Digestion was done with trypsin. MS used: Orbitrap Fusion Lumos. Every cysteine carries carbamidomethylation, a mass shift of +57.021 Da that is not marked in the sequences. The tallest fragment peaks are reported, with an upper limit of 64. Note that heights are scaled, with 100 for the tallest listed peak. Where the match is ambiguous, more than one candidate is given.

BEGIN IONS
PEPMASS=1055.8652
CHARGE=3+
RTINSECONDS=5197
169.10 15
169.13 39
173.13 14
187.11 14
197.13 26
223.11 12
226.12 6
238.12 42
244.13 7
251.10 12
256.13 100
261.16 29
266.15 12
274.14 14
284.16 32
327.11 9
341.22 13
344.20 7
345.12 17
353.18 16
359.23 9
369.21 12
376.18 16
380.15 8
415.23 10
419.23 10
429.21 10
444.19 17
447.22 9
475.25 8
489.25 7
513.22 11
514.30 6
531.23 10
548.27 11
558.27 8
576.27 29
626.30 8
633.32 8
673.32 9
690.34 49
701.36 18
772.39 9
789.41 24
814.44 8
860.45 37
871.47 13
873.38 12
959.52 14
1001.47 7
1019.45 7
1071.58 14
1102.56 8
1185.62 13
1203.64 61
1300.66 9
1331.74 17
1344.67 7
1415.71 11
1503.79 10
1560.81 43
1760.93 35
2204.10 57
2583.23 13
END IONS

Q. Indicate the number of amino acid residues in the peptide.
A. Residues: 31.

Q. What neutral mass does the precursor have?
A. That works out to 3164.574 Da: (m/z − 1.00728) × 3.

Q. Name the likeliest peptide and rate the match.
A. VSSIPVSYEPSCVSIGGDKPFVAVGGTVDNK
Estimated confidence: 99%
Other contenders: -

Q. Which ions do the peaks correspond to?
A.
261.16 y2
376.18 y3
475.25 y4
633.32 y6
690.34 y7
789.41 y8
860.45 y9
959.52 y10
1203.64 y12
1331.74 y13
1503.79 y15
1560.81 y16
1760.93 y18
2204.10 y22
1102.56 y22²⁺
2583.23 y25
187.11 b2
274.14 b3
244.13 y2-NH3
673.32 y7-NH3
1185.62 y12-H2O
169.10 b2-H2O
256.13 b3-H2O
369.21 b4-H2O
169.13 internal-PV-CO
197.13 internal-PV
223.11 internal-SY-CO
251.10 internal-SY
266.15 internal-PVS-H2O
284.16 internal-PVS
327.11 internal-PSC-H2O
344.20 internal-PFV
345.12 internal-PSC
380.15 internal-SYE
415.23 internal-PFVA
444.19 internal-PSCV
447.22 internal-PVSY
514.30 internal-PFVAV
531.23 internal-PSCVS
576.27 internal-PVSYE